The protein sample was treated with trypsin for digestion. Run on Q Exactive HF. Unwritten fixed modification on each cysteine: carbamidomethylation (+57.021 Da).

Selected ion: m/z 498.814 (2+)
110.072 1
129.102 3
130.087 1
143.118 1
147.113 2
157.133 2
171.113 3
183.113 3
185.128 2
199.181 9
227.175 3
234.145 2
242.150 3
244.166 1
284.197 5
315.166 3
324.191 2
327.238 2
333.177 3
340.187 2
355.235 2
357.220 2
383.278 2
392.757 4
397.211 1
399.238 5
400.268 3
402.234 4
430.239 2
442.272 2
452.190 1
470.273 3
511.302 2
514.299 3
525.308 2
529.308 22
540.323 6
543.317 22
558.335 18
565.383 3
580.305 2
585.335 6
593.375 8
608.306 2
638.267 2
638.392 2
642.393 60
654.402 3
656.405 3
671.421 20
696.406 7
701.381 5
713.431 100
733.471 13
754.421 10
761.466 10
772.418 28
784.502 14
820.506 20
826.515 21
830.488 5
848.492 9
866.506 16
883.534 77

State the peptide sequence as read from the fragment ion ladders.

Neutral mass 995.613 Da (precursor m/z 498.814, 2+).

y ladder (C-terminus first), start = water + proton (19.018):
y1 147.113: +128.095 = K
y2 244.166: +97.053 = P
y3 400.268: +156.102 = R
y4 529.308: +129.040 = E
y5 642.393: +113.085 = L/I
y6 713.431: +71.038 = A
y7 826.515: +113.084 = L/I
y8 883.534: +57.019 = G
Subtracting the last y ion from MH+: 113.09 = L/I

b ions: N-terminus first, starting mass one proton (1.007):
b2 171.113: +170.106 = perhaps A + V, or G + L/I (order unknown)
b3 284.197: +113.084 = L/I
b4 355.235: +71.038 = A

With a calculated mass of 995.613 Da, LGLAIERPK is the matched peptide. Telling L from I takes more than these masses.

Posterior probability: 0.99
Ions assigned: 129.102 -> y1-H2O+, 130.087 -> y1-NH3+, 143.118 -> a2+, 147.113 -> y1+, 157.133 -> int(LA-CO), 171.113 -> b2+, 185.128 -> int(LA), 242.150 -> int(GLA), 244.166 -> y2+, 284.197 -> b3+, 327.238 -> a4+, 355.235 -> b4+, 357.220 -> y6++, 399.238 -> int(IER), 400.268 -> y3+, 442.272 -> y8++, 470.273 -> int(AIER), 511.302 -> y4-H2O+, 529.308 -> y4+, 642.393 -> y5+, 696.406 -> y6-NH3+, 713.431 -> y6+, 826.515 -> y7+, 866.506 -> y8-NH3+, 883.534 -> y8+